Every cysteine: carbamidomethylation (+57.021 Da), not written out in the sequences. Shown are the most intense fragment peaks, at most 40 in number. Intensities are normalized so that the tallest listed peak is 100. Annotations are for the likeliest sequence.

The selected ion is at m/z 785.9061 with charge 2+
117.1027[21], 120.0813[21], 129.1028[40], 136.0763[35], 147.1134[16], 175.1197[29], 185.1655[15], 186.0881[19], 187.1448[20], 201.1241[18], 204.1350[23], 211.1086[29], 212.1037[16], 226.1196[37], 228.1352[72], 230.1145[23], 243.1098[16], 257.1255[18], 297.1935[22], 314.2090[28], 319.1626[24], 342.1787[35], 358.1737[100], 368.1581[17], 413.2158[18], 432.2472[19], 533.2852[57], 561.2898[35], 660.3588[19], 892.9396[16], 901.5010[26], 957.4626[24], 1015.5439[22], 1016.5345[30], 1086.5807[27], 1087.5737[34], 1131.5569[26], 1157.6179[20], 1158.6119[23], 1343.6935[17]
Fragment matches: y1-H2O+ 129.10 | y1+ 147.11 | y2+ 204.14 | b2-NH3+ 211.11 | b2+ 228.14 | internal NAA 257.13 | y3+ 319.16 | b3+ 342.18 | b4+ 413.22 | y4+ 432.25 | y5+ 561.29 | y6+ 660.36 | y9+ 901.50 | y10+ 1016.53 | y11+ 1087.57 | y12+ 1158.61 | y14+ 1343.69
Ranking:
1. VQNAAAN(deam)GALVEIDGK	95%
Modifications: deamidation on N7; Elemental formula: C66H111N19O25; Monoisotopic mass: 1569.7999 Da; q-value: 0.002; Observed mass: 1569.798 Da

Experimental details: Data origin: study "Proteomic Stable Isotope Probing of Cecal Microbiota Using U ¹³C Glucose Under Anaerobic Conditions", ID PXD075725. The sample: organism: mouse cecal microbiota; treatment: 100% U-13C glucose labelling; medium: deoxygenated M9 medium with 0.3 g/L sodium thioglycolate; setting: anaerobic incubation. Proteolysis: trypsin. For these measurements the instrument was Orbitrap Fusion Lumos and fragmentation was done by HCD.